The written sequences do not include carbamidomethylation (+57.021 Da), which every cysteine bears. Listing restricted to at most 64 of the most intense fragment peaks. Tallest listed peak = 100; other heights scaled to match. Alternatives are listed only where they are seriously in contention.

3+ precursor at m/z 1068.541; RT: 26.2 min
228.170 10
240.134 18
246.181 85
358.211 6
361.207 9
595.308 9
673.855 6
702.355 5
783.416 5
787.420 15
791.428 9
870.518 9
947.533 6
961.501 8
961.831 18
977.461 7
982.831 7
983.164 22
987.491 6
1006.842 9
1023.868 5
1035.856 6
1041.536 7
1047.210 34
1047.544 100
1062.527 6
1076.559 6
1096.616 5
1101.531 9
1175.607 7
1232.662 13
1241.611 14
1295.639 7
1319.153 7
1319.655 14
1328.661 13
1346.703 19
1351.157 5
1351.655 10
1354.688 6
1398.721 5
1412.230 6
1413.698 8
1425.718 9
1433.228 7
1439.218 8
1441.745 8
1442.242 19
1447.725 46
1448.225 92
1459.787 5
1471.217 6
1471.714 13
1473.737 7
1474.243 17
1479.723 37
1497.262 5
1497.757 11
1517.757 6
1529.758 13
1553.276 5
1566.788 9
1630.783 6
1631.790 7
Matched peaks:
ion	m/z
y2-H2O+	228.17
b3-H2O+	240.13
y2+	246.18
int(PLF)	358.21
y3+	361.21
y5+	595.31
y12++	673.86
y14++	787.42
y7+	791.43
b8+	870.52
y8+	947.53
y26+++	982.83
y26+++ M+1	983.16
p-CH4SO+++	1047.21
p-CH4SO+++ M+1	1047.54
b10+	1096.62
y11+	1232.66
y12+	1346.70
b26-NH3++	1413.70
y26-CH4SO++	1441.75
y26-CH4SO++ M+1	1442.24
y13+	1459.79
b27-NH3++	1471.22
b27-NH3++ M+1	1471.71
y26++	1473.74
y26++ M+1	1474.24
b27++	1479.72
b14-H2O+	1497.76
b15-CH4SO+	1566.79
b15+	1630.78
b15+ M+1	1631.79
Peptide: VSAPLFVRPETGM(+15.99)NDNLNGVERPVSFDVK, strong
Calculated monoisotopic mass: 3202.6081 Da; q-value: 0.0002; Protein: Aspartate--ammonia ligase (asnA, A3DBI1); Residues: 47-75; Organism: Acetivibrio thermocellus; Precursor neutral mass: 3202.601 Da; Residues whose order the peaks leave open: V1-A3, P4-R8, P9-E10, T11-D15, G19-E21, P23-V24, S25-F26, V28-K29

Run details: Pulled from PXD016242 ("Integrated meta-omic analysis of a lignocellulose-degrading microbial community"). Recorded for this sample: organism: SEM1b microbial consortium (Ruminiclostridium thermocellum, Coprothermobacter proteolyticus, Methanothermobacter thermautotrophicus and others); material: cells from culture; medium: spruce cellulose medium; time: 18 h. For digestion, trypsin was used. Spectra were recorded on Q Exactive using HCD fragmentation.